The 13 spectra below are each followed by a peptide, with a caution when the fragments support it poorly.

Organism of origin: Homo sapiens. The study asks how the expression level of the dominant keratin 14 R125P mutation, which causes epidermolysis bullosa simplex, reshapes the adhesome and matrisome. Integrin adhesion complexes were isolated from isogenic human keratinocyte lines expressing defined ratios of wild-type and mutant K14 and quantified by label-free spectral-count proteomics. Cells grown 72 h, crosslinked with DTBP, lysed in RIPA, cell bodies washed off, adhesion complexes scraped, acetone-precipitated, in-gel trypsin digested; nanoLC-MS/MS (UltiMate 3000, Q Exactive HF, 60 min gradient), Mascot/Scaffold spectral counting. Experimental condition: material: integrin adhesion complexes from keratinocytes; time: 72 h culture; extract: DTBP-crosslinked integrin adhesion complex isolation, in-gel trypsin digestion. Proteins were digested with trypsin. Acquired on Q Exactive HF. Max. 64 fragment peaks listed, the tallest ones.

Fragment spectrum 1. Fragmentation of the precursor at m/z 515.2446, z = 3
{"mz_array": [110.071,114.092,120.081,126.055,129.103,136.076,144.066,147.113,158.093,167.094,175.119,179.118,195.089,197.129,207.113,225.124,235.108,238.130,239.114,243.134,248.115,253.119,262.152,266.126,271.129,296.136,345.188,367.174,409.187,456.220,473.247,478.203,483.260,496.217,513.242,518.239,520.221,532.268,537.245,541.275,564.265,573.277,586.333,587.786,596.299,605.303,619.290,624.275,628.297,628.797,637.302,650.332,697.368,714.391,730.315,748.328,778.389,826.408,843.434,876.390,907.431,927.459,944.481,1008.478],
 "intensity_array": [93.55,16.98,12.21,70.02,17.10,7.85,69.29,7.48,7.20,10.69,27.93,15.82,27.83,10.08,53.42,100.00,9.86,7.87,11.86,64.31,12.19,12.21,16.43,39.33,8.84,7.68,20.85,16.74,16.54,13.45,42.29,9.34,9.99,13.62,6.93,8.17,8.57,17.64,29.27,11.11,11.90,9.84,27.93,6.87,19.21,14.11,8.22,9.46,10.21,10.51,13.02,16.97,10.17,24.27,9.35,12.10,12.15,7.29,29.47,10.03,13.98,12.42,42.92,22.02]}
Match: (-17.03)-QLSPNGGQEDTRMK (confidence 0.90)
Elemental formula: C62H102N20O24S; Mass error: +1.5 ppm; Cleavages seen: 4 of 13
Peak annotations: y(1)-H2O = 129.10, y(1) = 147.11, a(2) = 197.13, b(2)-H2O = 207.11, b(2) = 225.12, b(7)-H2O = 619.29, y(5) = 650.33, b(8)-NH3 = 748.33, b(9)-H2O = 876.39, y(7) = 907.43

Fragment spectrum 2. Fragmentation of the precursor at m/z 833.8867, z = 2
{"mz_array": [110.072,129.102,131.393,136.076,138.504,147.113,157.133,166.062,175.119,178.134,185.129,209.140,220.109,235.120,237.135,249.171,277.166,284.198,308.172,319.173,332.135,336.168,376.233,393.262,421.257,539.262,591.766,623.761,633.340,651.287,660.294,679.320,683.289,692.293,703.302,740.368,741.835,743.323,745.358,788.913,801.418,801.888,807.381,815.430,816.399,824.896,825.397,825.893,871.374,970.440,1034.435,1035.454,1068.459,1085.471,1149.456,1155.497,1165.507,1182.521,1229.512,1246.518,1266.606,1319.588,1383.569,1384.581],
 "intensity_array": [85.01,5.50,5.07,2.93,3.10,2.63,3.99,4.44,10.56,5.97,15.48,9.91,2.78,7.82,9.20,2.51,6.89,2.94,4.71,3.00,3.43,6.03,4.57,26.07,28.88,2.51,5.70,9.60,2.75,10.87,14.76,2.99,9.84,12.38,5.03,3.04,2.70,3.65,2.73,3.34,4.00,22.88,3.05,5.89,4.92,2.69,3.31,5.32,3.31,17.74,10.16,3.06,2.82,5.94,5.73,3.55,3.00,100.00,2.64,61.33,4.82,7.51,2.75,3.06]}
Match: IAVHPDYQGM(+15.99)GYGSR (confidence 0.99)
Elemental formula: C72H107N21O23S; Mass error: +1.1 ppm; Cleavages seen: 11 of 14
Peak annotations: Imm-H = 110.07, Imm-Y = 136.08, a(2) = 157.13, y(1) = 175.12, b(2) = 185.13, internal VH-CO = 209.14, internal HP = 235.12, internal VH = 237.14, b(3) = 284.20, internal AVH = 308.17, y(3) = 319.17, a(4) = 393.26, b(4) = 421.26, y(5) = 539.26, y(11)-CH4SO++ = 591.77, y(11)++ = 623.76, b(6) = 633.34, y(12)-CH4SO++ = 660.29, y(7)-CH4SO = 679.32, y(12)-H2O++ = 683.29, y(12)++ = 692.29, b(13)++ = 703.30, y(13)++ = 741.84, y(7) = 743.32, prec-CH4SO++ = 801.89, y(8)-CH4SO = 807.38, prec-H2O++ = 824.90, prec-H2O++ isotope = 825.40, prec-H2O++ 2nd isotope = 825.89, y(8) = 871.37, y(9)-CH4SO = 970.44, y(9) = 1034.44, y(10)-CH4SO = 1085.47, y(10) = 1149.46, y(11)-CH4SO = 1182.52, y(11)-NH3 = 1229.51, y(11) = 1246.52, y(12)-CH4SO = 1319.59, y(12) = 1383.57, y(12) isotope = 1384.58

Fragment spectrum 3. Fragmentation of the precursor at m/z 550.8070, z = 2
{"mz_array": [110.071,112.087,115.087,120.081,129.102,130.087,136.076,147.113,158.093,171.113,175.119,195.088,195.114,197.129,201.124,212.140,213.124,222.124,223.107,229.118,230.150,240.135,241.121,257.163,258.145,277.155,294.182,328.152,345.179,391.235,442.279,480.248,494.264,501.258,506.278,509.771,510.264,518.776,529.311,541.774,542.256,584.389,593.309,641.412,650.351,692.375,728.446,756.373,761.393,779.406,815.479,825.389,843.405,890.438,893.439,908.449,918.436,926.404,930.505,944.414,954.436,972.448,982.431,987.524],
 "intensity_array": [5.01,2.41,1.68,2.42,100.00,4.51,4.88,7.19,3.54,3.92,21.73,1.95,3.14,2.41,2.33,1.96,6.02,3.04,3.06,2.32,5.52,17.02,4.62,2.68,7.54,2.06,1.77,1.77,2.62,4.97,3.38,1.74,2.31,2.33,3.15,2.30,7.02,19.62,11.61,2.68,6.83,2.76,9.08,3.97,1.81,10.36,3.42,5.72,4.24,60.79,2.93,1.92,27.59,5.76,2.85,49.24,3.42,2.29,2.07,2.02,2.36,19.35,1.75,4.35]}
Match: LGDSSGPALKR (confidence 0.90)
Elemental formula: C46H81N15O16; Mass error: +0.8 ppm; Cleavages seen: 7 of 10
Peak annotations: Imm-R-NH3 = 112.09, y(1)-NH3 = 158.09, b(2) = 171.11, y(1) = 175.12, a(3) = 258.15, y(10)++ = 494.26, y(5) = 584.39, y(6) = 641.41, y(7) = 728.45, y(8) = 815.48, y(9) = 930.51, y(10) = 987.52

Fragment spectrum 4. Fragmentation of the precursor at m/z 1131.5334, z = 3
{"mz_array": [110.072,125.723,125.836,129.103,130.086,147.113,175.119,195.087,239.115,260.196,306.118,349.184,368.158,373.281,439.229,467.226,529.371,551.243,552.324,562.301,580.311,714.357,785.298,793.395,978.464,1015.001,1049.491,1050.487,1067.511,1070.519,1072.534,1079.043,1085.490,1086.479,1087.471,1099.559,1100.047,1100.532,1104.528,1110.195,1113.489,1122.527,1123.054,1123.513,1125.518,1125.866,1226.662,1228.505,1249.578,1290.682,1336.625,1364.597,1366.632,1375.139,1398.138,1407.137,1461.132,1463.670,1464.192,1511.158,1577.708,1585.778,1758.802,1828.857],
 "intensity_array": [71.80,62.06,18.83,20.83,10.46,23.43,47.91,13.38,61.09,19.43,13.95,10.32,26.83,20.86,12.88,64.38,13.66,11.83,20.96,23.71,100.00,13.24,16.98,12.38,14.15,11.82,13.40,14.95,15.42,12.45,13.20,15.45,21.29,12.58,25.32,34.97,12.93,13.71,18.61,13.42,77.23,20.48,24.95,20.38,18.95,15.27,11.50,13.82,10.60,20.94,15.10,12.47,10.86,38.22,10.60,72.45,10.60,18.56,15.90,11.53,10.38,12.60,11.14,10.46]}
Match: HTEVLPAEEENDSLGADGTHGAGAM(+15.99)ESAAGVLIK (confidence 0.90)
Elemental formula: C141H226N40O55S; Mass error: -1.6 ppm; Cleavages seen: 16 of 33
Peak annotations: Imm-H = 110.07, y(1)-H2O = 129.10, y(1)-NH3 = 130.09, y(1) = 147.11, internal HG = 195.09, b(2) = 239.12, y(2) = 260.20, b(3) = 368.16, y(3) = 373.28, b(8)++ = 439.23, b(4) = 467.23, y(5) = 529.37, b(5)-H2O = 562.30, b(5) = 580.31, y(15)++ = 714.36, y(17)++ = 793.40, y(22)++ = 1015.00, y(23)++ = 1072.53, prec-H2O+++ = 1125.52, prec-NH3+++ = 1125.87, b(11) = 1249.58, y(14) = 1290.68, b(12) = 1364.60, y(29)-H2O++ = 1398.14, y(29)++ = 1407.14, b(30)++ = 1461.13, y(30)++ = 1463.67, y(17) = 1585.78, y(20) = 1828.86

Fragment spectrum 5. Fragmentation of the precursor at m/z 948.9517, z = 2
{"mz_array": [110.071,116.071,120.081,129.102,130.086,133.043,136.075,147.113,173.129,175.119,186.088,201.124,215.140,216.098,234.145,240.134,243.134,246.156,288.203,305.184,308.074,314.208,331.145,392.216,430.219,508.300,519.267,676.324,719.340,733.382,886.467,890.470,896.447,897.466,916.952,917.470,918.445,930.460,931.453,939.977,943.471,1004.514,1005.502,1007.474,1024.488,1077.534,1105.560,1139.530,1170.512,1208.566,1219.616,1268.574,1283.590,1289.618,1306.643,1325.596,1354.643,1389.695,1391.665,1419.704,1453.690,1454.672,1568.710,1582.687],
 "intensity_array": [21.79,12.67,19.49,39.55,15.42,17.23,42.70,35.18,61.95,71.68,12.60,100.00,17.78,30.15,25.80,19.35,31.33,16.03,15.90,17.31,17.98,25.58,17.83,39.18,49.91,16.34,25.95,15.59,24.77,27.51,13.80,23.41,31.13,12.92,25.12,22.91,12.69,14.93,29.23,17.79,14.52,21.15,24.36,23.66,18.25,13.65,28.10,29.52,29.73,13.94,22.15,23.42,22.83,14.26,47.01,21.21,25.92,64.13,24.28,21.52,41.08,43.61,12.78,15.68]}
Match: SQIDVALSQDSTYQGER (confidence 0.70)
Peak annotations: Imm-Y = 136.08, y(1) = 175.12, b(2) = 216.10, y(10) = 1170.51, y(11) = 1283.59, y(12) = 1354.64, y(13) = 1453.69, y(14) = 1568.71

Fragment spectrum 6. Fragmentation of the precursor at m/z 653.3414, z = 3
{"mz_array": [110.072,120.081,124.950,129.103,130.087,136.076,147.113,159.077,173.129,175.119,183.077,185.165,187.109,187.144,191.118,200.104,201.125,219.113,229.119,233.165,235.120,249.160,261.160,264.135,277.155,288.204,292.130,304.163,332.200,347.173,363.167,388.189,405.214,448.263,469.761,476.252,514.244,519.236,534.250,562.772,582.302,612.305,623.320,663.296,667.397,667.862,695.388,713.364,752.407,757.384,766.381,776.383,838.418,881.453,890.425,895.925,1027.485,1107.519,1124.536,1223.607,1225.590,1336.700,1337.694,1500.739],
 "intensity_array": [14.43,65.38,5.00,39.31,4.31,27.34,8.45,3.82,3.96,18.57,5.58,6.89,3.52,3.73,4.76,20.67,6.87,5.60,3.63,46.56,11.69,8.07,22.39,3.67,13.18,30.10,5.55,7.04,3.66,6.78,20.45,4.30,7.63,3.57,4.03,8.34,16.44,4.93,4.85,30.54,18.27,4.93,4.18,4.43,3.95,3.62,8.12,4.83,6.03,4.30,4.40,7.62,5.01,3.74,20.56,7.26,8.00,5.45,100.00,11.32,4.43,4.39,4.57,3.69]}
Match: no peptide assigned

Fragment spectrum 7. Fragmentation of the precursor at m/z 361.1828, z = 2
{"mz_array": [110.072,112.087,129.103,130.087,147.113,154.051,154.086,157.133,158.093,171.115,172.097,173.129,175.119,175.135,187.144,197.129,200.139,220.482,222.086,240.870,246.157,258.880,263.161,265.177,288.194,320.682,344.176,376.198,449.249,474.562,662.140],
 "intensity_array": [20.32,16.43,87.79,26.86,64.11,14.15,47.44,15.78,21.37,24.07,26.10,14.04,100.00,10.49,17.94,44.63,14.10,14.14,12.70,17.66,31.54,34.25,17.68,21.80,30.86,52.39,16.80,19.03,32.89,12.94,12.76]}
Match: unknown

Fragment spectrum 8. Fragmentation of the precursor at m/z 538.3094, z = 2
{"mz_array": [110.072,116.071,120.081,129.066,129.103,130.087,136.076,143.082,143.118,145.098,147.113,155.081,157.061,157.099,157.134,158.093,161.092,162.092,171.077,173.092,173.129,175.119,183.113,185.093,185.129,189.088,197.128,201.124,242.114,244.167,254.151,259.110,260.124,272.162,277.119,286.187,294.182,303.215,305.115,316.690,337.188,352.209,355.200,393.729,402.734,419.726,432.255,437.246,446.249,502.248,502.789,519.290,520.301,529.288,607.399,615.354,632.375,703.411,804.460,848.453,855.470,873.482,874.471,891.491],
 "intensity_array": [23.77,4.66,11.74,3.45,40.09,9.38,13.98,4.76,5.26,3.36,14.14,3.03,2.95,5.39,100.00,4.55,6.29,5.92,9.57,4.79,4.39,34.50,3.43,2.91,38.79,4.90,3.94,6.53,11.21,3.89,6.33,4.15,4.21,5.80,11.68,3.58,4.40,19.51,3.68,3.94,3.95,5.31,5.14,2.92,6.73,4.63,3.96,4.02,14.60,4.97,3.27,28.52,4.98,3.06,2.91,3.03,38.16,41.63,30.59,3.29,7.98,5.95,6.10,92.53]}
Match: no reliable match

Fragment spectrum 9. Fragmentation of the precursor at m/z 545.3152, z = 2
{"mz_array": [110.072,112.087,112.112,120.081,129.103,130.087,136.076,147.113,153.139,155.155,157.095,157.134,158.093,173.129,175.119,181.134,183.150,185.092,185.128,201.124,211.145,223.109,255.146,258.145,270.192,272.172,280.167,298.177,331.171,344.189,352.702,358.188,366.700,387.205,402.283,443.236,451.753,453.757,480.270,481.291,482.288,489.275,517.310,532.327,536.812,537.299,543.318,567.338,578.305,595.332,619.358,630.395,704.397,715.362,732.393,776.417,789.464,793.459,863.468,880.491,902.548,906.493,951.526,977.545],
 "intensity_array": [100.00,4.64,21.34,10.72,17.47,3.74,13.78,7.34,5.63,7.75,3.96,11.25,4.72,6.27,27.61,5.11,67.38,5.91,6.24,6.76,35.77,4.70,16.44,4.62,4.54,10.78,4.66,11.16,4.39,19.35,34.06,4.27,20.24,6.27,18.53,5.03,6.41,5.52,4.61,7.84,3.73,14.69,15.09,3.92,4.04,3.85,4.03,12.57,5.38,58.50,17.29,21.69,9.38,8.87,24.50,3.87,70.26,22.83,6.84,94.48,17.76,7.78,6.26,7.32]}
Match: no reliable match

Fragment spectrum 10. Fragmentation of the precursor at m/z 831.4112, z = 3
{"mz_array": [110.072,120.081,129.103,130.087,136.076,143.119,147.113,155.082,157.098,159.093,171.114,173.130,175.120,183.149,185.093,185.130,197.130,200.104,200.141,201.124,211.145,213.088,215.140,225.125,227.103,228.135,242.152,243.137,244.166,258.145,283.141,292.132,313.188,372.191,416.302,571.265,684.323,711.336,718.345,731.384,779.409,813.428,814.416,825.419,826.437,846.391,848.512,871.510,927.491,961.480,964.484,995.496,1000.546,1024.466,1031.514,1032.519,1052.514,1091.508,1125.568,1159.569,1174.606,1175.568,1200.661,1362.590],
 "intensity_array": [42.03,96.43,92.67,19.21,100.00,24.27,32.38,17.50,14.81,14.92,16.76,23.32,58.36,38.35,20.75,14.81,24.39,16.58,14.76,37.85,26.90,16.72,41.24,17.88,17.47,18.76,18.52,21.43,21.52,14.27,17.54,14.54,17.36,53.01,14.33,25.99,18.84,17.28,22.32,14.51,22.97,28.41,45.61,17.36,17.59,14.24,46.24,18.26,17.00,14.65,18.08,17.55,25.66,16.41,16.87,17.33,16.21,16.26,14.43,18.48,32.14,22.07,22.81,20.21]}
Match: not identified

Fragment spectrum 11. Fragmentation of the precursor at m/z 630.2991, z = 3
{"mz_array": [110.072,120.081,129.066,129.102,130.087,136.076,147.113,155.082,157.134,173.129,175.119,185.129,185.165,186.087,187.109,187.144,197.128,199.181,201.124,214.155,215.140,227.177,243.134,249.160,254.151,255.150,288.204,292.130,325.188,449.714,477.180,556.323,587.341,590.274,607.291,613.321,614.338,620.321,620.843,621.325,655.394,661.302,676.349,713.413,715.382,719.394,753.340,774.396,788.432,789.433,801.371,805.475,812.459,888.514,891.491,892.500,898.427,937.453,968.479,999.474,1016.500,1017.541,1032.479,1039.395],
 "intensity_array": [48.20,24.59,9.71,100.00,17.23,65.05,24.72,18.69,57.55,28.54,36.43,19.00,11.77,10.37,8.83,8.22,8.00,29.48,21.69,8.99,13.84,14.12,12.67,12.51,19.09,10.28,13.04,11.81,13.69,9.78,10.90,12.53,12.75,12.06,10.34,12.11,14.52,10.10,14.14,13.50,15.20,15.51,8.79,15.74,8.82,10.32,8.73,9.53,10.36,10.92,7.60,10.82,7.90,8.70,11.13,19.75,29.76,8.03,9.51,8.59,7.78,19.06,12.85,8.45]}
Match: HSNSNSVDDTIVALNM(+15.99)R (confidence 0.40)
Peak annotations: Imm-H = 110.07, y(1) = 175.12, y(5)-CH4SO = 556.32, y(5) = 620.32, y(6) = 719.39, b(10)-H2O = 1039.40

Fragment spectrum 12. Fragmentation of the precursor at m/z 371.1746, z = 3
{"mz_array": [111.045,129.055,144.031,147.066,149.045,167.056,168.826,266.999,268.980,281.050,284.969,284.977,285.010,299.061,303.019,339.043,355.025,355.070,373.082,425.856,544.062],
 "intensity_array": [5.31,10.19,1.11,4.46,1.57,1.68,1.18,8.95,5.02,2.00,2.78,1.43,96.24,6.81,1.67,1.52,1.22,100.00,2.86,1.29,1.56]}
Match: unassigned

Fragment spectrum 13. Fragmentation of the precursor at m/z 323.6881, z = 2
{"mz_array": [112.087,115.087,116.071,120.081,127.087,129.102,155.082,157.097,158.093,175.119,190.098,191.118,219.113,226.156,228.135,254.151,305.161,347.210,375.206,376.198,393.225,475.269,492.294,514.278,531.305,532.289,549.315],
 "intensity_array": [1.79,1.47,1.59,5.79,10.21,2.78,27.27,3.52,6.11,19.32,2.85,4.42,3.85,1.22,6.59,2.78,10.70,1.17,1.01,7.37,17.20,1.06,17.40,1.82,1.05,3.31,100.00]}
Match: no confident match